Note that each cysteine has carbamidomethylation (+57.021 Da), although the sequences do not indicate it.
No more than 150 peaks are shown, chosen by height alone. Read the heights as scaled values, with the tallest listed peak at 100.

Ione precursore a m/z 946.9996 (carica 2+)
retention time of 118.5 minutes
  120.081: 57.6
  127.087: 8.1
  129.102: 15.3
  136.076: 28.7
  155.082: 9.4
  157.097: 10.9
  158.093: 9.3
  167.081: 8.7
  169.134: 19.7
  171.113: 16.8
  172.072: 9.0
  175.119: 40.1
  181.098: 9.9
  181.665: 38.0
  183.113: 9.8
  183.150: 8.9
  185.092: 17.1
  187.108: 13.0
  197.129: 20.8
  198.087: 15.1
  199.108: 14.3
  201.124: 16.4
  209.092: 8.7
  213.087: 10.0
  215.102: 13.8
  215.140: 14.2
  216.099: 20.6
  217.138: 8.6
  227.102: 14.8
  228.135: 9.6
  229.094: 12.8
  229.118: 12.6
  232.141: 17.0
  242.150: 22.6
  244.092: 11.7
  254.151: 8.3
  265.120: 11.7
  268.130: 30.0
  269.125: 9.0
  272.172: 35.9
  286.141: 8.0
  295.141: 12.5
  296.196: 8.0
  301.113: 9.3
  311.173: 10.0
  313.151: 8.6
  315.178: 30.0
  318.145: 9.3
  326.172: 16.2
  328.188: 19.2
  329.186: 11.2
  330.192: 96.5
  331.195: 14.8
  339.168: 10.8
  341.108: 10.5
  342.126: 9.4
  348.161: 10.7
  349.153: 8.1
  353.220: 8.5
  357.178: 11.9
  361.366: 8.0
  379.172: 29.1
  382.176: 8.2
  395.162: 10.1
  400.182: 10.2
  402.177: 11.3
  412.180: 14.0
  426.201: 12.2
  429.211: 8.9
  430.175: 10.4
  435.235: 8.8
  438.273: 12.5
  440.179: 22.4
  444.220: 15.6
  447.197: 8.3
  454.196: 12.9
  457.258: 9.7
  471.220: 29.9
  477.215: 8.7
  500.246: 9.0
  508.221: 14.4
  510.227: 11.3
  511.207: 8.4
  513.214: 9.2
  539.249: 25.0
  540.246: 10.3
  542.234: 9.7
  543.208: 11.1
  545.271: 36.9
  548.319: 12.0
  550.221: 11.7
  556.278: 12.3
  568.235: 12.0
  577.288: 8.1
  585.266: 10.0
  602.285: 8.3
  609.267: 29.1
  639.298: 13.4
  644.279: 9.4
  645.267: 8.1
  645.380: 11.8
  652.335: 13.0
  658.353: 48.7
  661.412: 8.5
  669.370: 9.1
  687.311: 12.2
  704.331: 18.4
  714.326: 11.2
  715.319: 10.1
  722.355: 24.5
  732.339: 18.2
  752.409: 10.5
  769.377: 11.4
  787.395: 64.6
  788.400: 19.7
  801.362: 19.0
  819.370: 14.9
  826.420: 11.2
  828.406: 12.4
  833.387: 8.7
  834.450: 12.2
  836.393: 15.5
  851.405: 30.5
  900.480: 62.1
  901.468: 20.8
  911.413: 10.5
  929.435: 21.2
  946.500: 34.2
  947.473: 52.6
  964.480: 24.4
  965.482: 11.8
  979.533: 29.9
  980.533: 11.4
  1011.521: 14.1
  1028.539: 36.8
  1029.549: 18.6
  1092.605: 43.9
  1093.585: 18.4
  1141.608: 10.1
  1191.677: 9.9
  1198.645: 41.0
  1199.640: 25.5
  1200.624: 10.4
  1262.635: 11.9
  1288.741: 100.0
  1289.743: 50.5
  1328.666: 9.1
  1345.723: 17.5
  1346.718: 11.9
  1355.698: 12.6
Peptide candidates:
#1 YEGGPTPVLQW(+3.99)LLYPR - possible
Observed mass: 1891.985 Da
Annotated peaks:
Imm-Y: 136.076
y1-NH3+: 158.093
y1+: 175.119
a2+: 265.120
y2+: 272.172
y3+: 435.235
y4+: 548.319
y5+: 661.412
b8+: 801.362
y6-NH3+: 834.450
y7+: 979.533
y7+ isotope: 980.533
y8+: 1092.605
y9+: 1191.677
y10+: 1288.741
y10+ isotope: 1289.743
b12-NH3+: 1328.666

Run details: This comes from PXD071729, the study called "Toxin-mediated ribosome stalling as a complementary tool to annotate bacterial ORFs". The sample originates from Mycobacterium tuberculosis H37Rv. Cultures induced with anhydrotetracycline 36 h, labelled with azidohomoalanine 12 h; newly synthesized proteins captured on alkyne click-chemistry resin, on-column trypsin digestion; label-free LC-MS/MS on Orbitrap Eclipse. The protease used was trypsin. For these measurements the instrument was Orbitrap Eclipse.